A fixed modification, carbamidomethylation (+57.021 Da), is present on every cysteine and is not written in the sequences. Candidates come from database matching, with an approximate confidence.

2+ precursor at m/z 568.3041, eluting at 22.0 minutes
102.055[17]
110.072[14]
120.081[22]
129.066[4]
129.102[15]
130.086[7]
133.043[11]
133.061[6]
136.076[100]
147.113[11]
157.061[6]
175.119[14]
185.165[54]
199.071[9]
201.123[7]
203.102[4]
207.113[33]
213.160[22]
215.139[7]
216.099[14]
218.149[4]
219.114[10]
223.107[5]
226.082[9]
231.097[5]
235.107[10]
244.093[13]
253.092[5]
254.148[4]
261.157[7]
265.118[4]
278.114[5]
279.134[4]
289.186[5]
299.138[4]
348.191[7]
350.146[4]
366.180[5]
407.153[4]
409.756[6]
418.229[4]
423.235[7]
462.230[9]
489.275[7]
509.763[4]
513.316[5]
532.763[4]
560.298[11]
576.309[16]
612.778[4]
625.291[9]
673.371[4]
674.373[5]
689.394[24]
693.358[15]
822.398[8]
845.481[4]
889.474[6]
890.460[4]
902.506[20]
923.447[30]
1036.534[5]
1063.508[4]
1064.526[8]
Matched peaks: 147.113 = y1; 218.149 = y2; 289.186 = y3; 418.229 = y4; 693.358 = y6; 822.398 = y7; 923.447 = y8; 462.230 = y8^2; 1036.534 = y9; 213.160 = b2; 129.102 = y1-H2O; 130.086 = y1-NH3; 201.123 = y2-NH3; 509.763 = y9-H2O^2; 185.165 = a2; 102.055 = imm. E; 120.081 = imm. F
Likeliest peptide: VLTEFQEAAK
Chance of being right: 0.99
PTMs: none; Monoisotopic mass: 1134.5921 Da; Species: Arabidopsis thaliana

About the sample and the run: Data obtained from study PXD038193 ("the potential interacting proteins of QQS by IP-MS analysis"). Species sampled: Arabidopsis thaliana. Proteins were subjected to digestion with trypsin. Fragmentation: HCD; instrument: LTQ.